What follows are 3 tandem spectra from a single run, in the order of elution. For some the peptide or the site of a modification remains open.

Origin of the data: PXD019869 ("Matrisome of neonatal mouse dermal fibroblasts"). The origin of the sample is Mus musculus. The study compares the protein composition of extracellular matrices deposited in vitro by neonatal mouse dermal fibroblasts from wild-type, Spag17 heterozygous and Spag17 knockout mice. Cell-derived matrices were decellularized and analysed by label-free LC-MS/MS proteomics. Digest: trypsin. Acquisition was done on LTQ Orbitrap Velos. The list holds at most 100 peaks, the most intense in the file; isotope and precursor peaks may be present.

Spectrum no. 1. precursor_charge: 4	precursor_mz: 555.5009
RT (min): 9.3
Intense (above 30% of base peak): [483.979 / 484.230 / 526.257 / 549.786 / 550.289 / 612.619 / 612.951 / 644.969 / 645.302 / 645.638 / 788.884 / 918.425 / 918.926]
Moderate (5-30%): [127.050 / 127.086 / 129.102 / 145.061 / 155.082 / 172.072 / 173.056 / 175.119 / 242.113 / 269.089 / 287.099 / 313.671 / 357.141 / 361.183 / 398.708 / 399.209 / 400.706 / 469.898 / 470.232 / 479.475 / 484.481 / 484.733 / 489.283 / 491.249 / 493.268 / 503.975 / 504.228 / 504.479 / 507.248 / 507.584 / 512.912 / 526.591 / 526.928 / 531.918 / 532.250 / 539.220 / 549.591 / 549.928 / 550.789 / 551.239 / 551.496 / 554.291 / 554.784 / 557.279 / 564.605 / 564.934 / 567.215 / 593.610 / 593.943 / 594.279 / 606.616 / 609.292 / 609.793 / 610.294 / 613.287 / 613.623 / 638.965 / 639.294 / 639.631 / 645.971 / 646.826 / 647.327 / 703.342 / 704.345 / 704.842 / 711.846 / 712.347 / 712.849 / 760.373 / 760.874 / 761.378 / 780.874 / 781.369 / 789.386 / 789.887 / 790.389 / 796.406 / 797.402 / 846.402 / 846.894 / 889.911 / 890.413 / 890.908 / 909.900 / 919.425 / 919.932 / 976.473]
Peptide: DGNPGSDGPP[Oxidation]GRDGQP[Oxidation]GHKGER, probability 0.70
Observed mass: 2217.974 Da
Fragment assignments:
175.119 y1
361.183 y3
489.283 y4
313.671 y5 2+
796.406 y7
398.708 y7 2+
491.249 y9 2+
711.846 y13 2+
760.373 y14 2+
507.248 y14 3+
788.884 y15 2+
526.257 y15 3+
846.402 y16 2+
564.605 y16 3+
889.911 y17 2+
593.610 y17 3+
918.425 y18 2+
612.619 y18 3+
644.969 y19 3+
483.979 y19 4+
173.056 b2
287.099 b3
269.089 b3-H2O
145.061 a2
551.239 precursor-NH3 4+
127.086 internal PG-CO
155.082 internal PG
172.072 internal GN
242.113 internal QP[Oxidation]
357.141 internal PGSD
399.209 y7 2+ M+1
484.230 y19 4+ M+1
484.481 y19 4+ M+2
484.733 y19 4+ M+3
507.584 y14 3+ M+1
526.591 y15 3+ M+1
526.928 y15 3+ M+2
564.934 y16 3+ M+1
593.943 y17 3+ M+1
594.279 y17 3+ M+2
612.951 y18 3+ M+1
613.287 y18 3+ M+2
613.623 y18 3+ M+3
645.302 y19 3+ M+1
645.638 y19 3+ M+2
645.971 y19 3+ M+3
712.347 y13 2+ M+1
712.849 y13 2+ M+2
760.874 y14 2+ M+1
761.378 y14 2+ M+2
789.386 y15 2+ M+1
789.887 y15 2+ M+2
790.389 y15 2+ M+3
797.402 y7 M+1
890.413 y17 2+ M+1
890.908 y17 2+ M+2
918.926 y18 2+ M+1
919.425 y18 2+ M+2
919.932 y18 2+ M+3

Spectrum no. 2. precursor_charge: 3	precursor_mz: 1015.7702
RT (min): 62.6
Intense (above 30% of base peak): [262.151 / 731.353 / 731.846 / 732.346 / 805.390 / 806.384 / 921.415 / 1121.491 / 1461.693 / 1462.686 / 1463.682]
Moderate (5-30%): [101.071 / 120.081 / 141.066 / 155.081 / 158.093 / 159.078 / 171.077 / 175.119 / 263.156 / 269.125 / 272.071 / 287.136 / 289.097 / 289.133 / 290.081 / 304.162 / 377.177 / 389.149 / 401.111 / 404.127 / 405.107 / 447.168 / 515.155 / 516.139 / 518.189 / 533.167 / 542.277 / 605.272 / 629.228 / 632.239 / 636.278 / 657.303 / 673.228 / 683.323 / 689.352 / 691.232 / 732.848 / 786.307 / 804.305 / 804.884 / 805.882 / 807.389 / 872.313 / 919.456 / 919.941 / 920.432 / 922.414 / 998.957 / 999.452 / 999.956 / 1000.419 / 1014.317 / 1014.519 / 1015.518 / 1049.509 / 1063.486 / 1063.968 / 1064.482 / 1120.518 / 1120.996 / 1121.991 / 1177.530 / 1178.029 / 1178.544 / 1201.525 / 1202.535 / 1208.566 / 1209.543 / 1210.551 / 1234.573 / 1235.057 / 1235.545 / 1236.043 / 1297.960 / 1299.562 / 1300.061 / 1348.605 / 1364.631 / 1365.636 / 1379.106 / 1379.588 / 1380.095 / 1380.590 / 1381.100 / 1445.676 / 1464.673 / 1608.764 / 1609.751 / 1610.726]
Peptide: GTQC[Carbamidomethyl]EDINEC[Carbamidomethyl]EVFPGVC[Carbamidomethyl]KN[Deamidated]GLC[Carbamidomethyl]VNSR isolated at M+2, probability 0.65; or GTQC[Carbamidomethyl]EDINEC[Carbamidomethyl]EVFPGVC[Carbamidomethyl]KNGLC[Carbamidomethyl]VN[Deamidated]SR isolated at M+2, probability 0.25
Observed mass: 3044.289 Da (M+2 peak)
Fragment assignments (best match):
175.119 y1
262.151 y2
805.390 y7
920.432 y8
1208.566 y10
1364.631 y12
1461.693 y13
731.353 y13 2+
1608.764 y14
804.884 y14 2+
998.957 y17 2+
1063.486 y18 2+
1120.518 y19 2+
1234.573 y21 2+
1379.106 y23 2+
159.078 b2
287.136 b3
447.168 b4
691.232 b6
804.305 b7
158.093 y1-NH3
141.066 b2-H2O
269.125 b3-H2O
673.228 b6-H2O
786.307 b7-H2O
389.149 internal C[Carbamidomethyl]EV
404.127 internal NEC[Carbamidomethyl]
405.107 internal C[Carbamidomethyl]ED
518.189 internal C[Carbamidomethyl]EDI
533.167 internal QC[Carbamidomethyl]ED
542.277 internal PGVC[Carbamidomethyl]K
657.303 internal PGVC[Carbamidomethyl]KN[Deamidated]
101.071 imm Q
120.081 imm F
263.156 y2 M+1
999.452 y17 2+ M+1
999.956 y17 2+ M+2
1365.636 y12 M+1
1462.686 y13 M+1
1463.682 y13 M+2
1464.673 y13 M+3

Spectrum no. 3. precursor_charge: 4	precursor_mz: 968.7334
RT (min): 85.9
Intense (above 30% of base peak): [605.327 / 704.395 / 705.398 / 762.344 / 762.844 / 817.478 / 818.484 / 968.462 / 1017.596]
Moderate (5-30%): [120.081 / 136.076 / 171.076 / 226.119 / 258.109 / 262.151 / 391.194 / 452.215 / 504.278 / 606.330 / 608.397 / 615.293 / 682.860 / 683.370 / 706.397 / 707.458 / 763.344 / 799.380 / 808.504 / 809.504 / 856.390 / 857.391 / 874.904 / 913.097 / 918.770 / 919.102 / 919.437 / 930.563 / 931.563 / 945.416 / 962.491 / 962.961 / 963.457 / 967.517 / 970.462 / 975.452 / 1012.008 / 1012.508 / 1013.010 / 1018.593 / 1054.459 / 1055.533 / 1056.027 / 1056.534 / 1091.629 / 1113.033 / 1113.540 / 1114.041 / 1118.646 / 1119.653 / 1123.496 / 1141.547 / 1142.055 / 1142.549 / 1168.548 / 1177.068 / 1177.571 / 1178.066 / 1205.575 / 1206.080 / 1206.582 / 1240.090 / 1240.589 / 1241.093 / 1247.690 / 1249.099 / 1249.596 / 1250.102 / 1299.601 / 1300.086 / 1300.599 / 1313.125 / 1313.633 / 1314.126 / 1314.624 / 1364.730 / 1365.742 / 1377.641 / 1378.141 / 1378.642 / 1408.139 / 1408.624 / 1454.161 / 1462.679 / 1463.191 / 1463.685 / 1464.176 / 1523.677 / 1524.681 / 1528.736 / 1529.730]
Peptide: LRIPQVTPADSGEYVC[Carbamidomethyl]HVSN[Deamidated]GAGSQETSLIVTIESR, probability 0.95
Modified residues: carbamidomethylation on C16 and deamidation on N20; Precursor error: -0.3 ppm; Bonds covered: 22 of 35; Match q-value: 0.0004; Observed mass: 3870.904 Da
Fragment assignments:
262.151 y2
391.194 y3
504.278 y4
605.327 y5
704.395 y6
817.478 y7
930.563 y8
1017.596 y9
1118.646 y10
1247.690 y11
608.397 b5
707.458 b6
808.504 b7
1091.629 b10
1364.730 b13
682.860 b13 2+
1012.008 b18 2+
1055.533 b19 2+
1113.033 b20 2+
1141.547 b21 2+
1177.068 b22 2+
1205.575 b23 2+
1249.099 b24 2+
1313.125 b25 2+
1377.641 b26 2+
918.770 b26 3+
1168.548 b22-NH3 2+
1240.090 b24-H2O 2+
1462.679 b28-H2O 2+
226.119 internal PQ
258.109 internal QE
136.076 imm Y
606.330 y5 M+1
705.398 y6 M+1
706.397 y6 M+2
809.504 b7 M+1
818.484 y7 M+1
919.102 b26 3+ M+1
919.437 b26 3+ M+2
931.563 y8 M+1
1012.508 b18 2+ M+1
1013.010 b18 2+ M+2
1018.593 y9 M+1
1056.027 b19 2+ M+1
1056.534 b19 2+ M+2
1113.540 b20 2+ M+1
1114.041 b20 2+ M+2
1119.653 y10 M+1
1142.055 b21 2+ M+1
1142.549 b21 2+ M+2
1177.571 b22 2+ M+1
1178.066 b22 2+ M+2
1206.080 b23 2+ M+1
1206.582 b23 2+ M+2
1240.589 b24-H2O 2+ M+1
1241.093 b24-H2O 2+ M+2
1249.596 b24 2+ M+1
1250.102 b24 2+ M+2
1313.633 b25 2+ M+1
1314.126 b25 2+ M+2
1314.624 b25 2+ M+3
1365.742 b13 M+1
1378.141 b26 2+ M+1
1378.642 b26 2+ M+2
1463.191 b28-H2O 2+ M+1
1463.685 b28-H2O 2+ M+2
1464.176 b28-H2O 2+ M+3